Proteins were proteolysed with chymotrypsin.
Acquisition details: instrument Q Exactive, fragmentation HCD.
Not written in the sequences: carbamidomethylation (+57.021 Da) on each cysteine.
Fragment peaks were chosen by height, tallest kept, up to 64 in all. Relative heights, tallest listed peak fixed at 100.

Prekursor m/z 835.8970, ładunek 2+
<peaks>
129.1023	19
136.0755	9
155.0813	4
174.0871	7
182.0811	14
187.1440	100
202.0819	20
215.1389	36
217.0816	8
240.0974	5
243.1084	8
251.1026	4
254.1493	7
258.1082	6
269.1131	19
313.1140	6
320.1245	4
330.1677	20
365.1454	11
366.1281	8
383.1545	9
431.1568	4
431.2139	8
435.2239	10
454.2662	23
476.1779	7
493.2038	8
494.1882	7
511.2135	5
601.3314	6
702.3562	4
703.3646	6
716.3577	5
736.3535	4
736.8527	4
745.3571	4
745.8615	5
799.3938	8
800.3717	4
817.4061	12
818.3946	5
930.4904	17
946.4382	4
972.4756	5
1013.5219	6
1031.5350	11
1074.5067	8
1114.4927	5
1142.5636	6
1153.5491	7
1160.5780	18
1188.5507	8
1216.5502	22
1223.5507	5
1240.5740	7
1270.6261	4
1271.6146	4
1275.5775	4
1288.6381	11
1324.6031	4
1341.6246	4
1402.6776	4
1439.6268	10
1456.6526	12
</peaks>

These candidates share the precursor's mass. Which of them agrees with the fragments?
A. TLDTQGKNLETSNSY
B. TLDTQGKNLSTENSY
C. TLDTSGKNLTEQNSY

C

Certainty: 0.99
Fragment ions:
| m/z | ion |
|---|---|
| 136.0755 | Y immonium |
| 174.0871 | internal NS-CO |
| 182.0811 | y1 |
| 187.1440 | a2 |
| 202.0819 | internal NS |
| 215.1389 | b2 |
| 217.0816 | internal DT |
| 240.0974 | internal EQ-H2O |
| 243.1084 | internal QN |
| 251.1026 | y2-H2O |
| 258.1082 | internal EQ |
| 269.1131 | y2 |
| 330.1677 | b3 |
| 365.1454 | y3-H2O |
| 366.1281 | y3-NH3 |
| 383.1545 | y3 |
| 431.2139 | b4 |
| 493.2038 | y4-H2O |
| 494.1882 | y4-NH3 |
| 511.2135 | y4 |
| 703.3646 | b7 |
| 736.3535 | b14-H2O 2+ |
| 736.8527 | b14-NH3 2+ |
| 745.3571 | b14 2+ |
| 745.8615 | b14 2+ isotope |
| 799.3938 | b8-H2O |
| 800.3717 | b8-NH3 |
| 817.4061 | b8 |
| 930.4904 | b9 |
| 1013.5219 | b10-H2O |
| 1031.5350 | b10 |
| 1142.5636 | b11-H2O |
| 1153.5491 | y10 |
| 1160.5780 | b11 |
| 1223.5507 | y11-NH3 |
| 1240.5740 | y11 |
| 1270.6261 | b12-H2O |
| 1271.6146 | b12-NH3 |
| 1288.6381 | b12 |
| 1324.6031 | y12-NH3 |
| 1341.6246 | y12 |
| 1402.6776 | b13 |
| 1439.6268 | y13-NH3 |
| 1456.6526 | y13 |